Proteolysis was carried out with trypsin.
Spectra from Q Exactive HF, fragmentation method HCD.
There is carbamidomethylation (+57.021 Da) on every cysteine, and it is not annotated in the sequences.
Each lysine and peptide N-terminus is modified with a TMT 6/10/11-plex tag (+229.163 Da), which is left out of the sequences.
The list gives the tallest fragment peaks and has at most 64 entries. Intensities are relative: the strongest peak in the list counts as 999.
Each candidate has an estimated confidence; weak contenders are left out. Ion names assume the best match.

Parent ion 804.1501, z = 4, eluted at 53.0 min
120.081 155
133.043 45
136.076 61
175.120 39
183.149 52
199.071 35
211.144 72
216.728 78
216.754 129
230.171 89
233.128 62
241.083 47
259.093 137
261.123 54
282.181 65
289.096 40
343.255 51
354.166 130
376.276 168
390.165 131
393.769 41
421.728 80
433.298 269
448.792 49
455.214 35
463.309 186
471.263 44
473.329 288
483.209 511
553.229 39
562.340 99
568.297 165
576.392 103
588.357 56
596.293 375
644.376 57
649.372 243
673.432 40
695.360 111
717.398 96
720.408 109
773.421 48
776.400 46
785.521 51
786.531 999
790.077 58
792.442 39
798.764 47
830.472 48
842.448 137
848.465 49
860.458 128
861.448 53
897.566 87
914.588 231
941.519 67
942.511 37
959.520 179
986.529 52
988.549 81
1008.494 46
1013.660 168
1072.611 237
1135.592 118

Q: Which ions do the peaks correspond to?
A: 376.276 (y1); 433.298 (y2); 562.340 (y3); 649.372 (y4); 720.408 (y5); 848.465 (y6); 1008.494 (y7); 343.255 (b1); 644.376 (b4); 773.421 (b5); 860.458 (b6); 959.520 (b7); 1072.611 (b8); 842.448 (b6-H2O); 941.519 (b7-H2O); 390.165 (internal PYE); 553.229 (internal PYEY); 120.081 (Imm-F); 133.043 (Imm-C(cam)); 136.076 (Imm-Y); 230.171 (intact tag)

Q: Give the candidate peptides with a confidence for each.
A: LDSVESVLPYEYTAFDFCQASEGK
Match confidence: very strong
Competing matches: none

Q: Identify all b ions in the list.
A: b1, b4, b5, b6, b7 and b8.

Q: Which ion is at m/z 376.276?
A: Identity of m/z 376.276: y1 - the last residue (K), charge 1+.

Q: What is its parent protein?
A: Transmembrane 9 superfamily member 2 (Tm9sf2, Q66HG5), residues 67 to 90.

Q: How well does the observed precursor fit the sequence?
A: Calculated m/z: 804.1480; error: +2.6 ppm.